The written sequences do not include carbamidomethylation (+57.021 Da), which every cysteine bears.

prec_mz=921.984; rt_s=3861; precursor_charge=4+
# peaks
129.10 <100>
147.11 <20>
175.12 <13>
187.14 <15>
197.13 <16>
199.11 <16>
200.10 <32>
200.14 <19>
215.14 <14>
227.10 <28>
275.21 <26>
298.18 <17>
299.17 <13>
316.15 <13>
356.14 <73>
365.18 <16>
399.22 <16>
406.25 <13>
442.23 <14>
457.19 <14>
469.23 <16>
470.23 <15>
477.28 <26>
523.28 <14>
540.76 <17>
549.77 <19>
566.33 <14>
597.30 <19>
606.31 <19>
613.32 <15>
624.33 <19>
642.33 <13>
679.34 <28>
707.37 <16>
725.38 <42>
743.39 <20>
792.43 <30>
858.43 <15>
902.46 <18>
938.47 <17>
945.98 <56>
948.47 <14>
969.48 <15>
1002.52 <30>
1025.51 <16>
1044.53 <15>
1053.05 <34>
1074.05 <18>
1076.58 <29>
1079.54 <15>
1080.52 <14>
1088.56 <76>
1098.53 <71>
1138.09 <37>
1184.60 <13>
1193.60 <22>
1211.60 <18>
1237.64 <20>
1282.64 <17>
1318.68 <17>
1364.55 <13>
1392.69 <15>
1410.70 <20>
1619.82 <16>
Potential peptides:
- Q(deam)SKPVTTPEEIAQVATISANGDKEIGNIISDAMKK | secure
Mods: deamidation on Q1
Calculated mass: 3683.8928 Da
Cleavages seen: 21 of 34
Protein match: 60 kDa heat shock protein, mitochondrial (HSPD1, P10809)
Observed mass: 3683.907 Da
Assigned peaks: y_1-18 at 129.10, y_1 at 147.11, internal-TI-28 at 187.14, internal-PV at 197.13, internal-TP at 199.11, internal-AQ at 200.10, internal-TI at 215.14, internal-PE at 227.10, y_2 at 275.21, internal-PVT at 298.18, internal-AQV at 299.17, internal-ISD at 316.15, internal-PEE at 356.14, internal-PVTT at 399.22, y_3 at 406.25, b_4 at 442.23, internal-TPEE at 457.19, internal-PEEI at 469.23, y_4 at 477.28, b_5-18 at 523.28, b_10-18^2+ at 540.76, b_10^2+ at 549.77, b_11-18^2+ at 597.30, b_11^2+ at 606.31, b_6-18 at 624.33, b_6 at 642.33, y_6 at 679.34, b_7-18 at 725.38, b_7 at 743.39, y_7 at 792.43, y_16-17^2+ at 858.43, y_17^2+ at 902.46, y_18^2+ at 945.98, b_9 at 969.48, y_19^2+ at 1002.52, b_20-17^2+ at 1025.51, y_20-17^2+ at 1044.53, y_20^2+ at 1053.05, y_10 at 1076.58, y_21-18^2+ at 1079.54, b_10-18 at 1080.52, y_21^2+ at 1088.56, b_10 at 1098.53, y_22^2+ at 1138.09, b_11-18 at 1193.60, b_11 at 1211.60, y_24^2+ at 1237.64, b_12 at 1282.64, y_12 at 1318.68, b_13-18 at 1392.69, b_13 at 1410.70

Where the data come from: The sample material stems from Homo sapiens. Sample details: clinical group: histologically normal; time: fetal; material: testis; extract: basic reversed-phase peptide fractionation; method: basic reversed-phase fractionation, LTQ Orbitrap Elite; fraction: 28. The digesting enzyme was trypsin. Fragmentation mode: HCD.